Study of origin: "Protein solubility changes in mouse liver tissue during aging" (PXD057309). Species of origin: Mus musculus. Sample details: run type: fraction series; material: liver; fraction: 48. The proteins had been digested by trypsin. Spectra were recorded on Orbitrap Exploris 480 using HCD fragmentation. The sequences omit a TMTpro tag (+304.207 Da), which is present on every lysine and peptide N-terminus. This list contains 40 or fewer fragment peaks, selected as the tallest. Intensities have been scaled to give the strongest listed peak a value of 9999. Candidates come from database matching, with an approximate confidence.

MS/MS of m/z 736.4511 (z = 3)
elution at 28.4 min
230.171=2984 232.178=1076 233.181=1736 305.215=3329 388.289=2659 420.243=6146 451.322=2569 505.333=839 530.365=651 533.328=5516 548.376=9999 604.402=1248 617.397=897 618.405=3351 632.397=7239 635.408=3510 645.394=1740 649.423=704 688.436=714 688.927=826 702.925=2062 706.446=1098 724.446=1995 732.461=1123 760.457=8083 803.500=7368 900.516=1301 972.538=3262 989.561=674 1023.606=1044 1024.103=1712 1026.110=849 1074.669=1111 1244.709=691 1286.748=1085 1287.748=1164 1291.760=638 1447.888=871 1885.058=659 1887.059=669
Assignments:
ion	m/z
y1 +K	451.322
y2 +P	548.376
y3 +S	635.408
y4 +A	706.446
y5 +P	803.500
y6++ +K	618.405
y8 +PD	1447.888
y8++	724.446
b1 +D	420.243
b2 +L	533.328
b3 +V	632.397
b4 +Q	760.457
b6 +PD	972.538
b7++ +K	702.925
y2-H2O	530.365
y3-H2O	617.397
y4-H2O	688.436
a2	505.333
a3	604.402
a4	732.461
PDK internal	645.394
PDKPAS internal	900.516
tag ion	305.215
Likeliest peptide: DLVQPDKPASPK
Confidence: almost certain, 99%
Not ruled out: none in contention
Formula: C81[13C]21H170N18[15N]6O28
Precursor error: +7.8 ppm
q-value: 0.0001
Order not shown by the fragments: P5-D6